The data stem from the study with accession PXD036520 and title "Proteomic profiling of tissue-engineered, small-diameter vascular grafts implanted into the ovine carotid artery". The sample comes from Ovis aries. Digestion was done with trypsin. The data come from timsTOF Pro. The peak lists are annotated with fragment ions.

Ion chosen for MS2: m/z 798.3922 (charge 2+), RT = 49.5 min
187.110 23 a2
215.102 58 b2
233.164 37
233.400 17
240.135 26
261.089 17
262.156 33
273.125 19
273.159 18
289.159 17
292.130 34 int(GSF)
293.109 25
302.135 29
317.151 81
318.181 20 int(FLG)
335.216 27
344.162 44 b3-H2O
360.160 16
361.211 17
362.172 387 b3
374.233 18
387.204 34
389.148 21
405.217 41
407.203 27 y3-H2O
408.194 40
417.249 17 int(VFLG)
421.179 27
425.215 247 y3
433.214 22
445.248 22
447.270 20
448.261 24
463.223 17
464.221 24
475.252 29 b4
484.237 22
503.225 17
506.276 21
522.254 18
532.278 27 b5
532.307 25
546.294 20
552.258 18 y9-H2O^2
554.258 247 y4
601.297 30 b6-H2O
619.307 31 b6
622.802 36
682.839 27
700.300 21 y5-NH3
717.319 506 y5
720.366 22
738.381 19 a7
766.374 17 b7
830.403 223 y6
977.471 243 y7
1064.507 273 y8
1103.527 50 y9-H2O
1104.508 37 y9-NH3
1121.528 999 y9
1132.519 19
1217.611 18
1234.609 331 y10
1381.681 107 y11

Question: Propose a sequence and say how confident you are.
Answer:
- DVFLGSFLYEYSR	almost certain, 99%

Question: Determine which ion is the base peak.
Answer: Peak at m/z 1121.528, assigned y9: the last 9 residues (GSFLYEYSR), charge 1+.